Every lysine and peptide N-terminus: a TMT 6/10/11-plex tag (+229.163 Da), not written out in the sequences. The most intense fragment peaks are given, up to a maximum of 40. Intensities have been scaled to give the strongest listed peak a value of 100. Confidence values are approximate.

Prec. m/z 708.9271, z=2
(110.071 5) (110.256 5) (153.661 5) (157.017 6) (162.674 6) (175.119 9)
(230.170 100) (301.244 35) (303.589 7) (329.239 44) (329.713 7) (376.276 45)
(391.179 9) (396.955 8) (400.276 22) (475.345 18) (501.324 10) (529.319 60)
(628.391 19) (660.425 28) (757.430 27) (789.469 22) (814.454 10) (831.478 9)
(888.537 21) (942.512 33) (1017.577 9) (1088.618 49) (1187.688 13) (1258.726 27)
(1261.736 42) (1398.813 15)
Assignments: 376.276 = y1 | 475.345 = y2 | 660.425 = y4 | 789.469 = y5 | 888.537 = y6 | 1017.577 = y7 | 1088.618 = y8 | 329.239 = b1 | 400.276 = b2 | 529.319 = b3 | 628.391 = b4 | 757.430 = b5 | 814.454 = b6 | 942.512 = b7 | 301.244 = a1 | 501.324 = a3 | 230.170 = cleaved tag
Shortlist:
#1 VAEVEGQVK, probability 0.99
Molecular formula: C57[13C]8H111N13[15N]2O19
Theoretical neutral mass: 1415.8390 Da
Matched intensity: 76%
Cleavages seen: 8 of 8
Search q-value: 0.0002
Precursor neutral mass: 1415.840 Da
Stretches of unproven order: none

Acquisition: The origin of the sample is Canis lupus familiaris. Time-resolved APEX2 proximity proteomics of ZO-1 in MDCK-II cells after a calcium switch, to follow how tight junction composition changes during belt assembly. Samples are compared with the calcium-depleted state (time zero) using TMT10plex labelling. Recorded for this sample: strain: MDCK-II. Proteins were digested with trypsin. The peptides were measured on Orbitrap Fusion Lumos.